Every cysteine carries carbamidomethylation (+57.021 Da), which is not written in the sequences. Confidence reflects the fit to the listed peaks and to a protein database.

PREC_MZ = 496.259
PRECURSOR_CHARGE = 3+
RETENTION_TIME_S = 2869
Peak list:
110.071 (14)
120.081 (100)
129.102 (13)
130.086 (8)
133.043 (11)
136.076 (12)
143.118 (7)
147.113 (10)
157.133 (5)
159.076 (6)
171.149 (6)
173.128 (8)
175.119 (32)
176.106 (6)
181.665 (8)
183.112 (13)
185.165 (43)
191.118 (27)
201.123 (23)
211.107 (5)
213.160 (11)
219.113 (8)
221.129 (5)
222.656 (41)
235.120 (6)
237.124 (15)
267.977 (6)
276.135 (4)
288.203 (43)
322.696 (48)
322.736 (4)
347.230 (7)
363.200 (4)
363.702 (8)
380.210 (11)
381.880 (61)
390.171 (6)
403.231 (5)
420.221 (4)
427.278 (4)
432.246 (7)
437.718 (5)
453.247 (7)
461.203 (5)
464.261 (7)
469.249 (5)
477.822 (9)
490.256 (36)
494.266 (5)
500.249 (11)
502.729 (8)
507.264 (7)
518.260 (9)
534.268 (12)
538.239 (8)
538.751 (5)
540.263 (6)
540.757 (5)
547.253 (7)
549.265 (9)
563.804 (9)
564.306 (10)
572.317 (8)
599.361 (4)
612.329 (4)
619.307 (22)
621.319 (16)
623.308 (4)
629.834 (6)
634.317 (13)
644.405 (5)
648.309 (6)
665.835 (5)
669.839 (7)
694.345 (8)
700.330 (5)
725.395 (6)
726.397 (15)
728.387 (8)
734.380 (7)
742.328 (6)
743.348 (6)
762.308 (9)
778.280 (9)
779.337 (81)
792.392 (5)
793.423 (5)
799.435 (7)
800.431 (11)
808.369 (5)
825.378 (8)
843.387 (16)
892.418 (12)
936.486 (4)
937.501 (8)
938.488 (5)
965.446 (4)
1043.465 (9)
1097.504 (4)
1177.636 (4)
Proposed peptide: EVDIRDDAELRR
Confidence in the match: 98%
Theoretical neutral mass: 1485.7536 Da | Matched intensity: 31% | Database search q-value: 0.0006 | Protein: Uncharacterized NAD-dependent oxidoreductase Rv0687 (Rv0687, P9WGS7) | Location: 78-89 | Stretches of unproven order: I4-R5, A8-E9, L10-R11
Assigned peaks:
- 175.119: y1
- 201.123: a2
- 211.107: b2-H2O
- 222.656: y3²⁺
- 322.696: y5²⁺
- 380.210: y6²⁺
- 381.880: y9³⁺
- 420.221: y10³⁺
- 427.278: y3-NH3
- 437.718: y7²⁺
- 453.247: y11³⁺
- 490.256: precursor-H2O³⁺
- 500.249: DIRD internal
- 507.264: y8-NH3²⁺
- 563.804: y9-NH3²⁺
- 564.306: y9-NH3²⁺+i
- 572.317: y9²⁺
- 621.319: y10-NH3²⁺
- 629.834: y10²⁺
- 648.309: b11-NH3²⁺
- 825.378: b7-H2O
- 843.387: b7
- 1043.465: b9
Probable co-eluting peptide: VLCTDDLR [z=2] - b2 213.160, y2 288.203, y3 403.231, y4 518.260, y5 619.307, y6 779.337, y7 892.418

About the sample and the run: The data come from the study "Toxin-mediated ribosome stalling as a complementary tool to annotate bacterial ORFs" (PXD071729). In terms of species, the sample is from Mycobacterium tuberculosis H37Rv. Proteins were digested with trypsin. Recorded on Orbitrap Eclipse.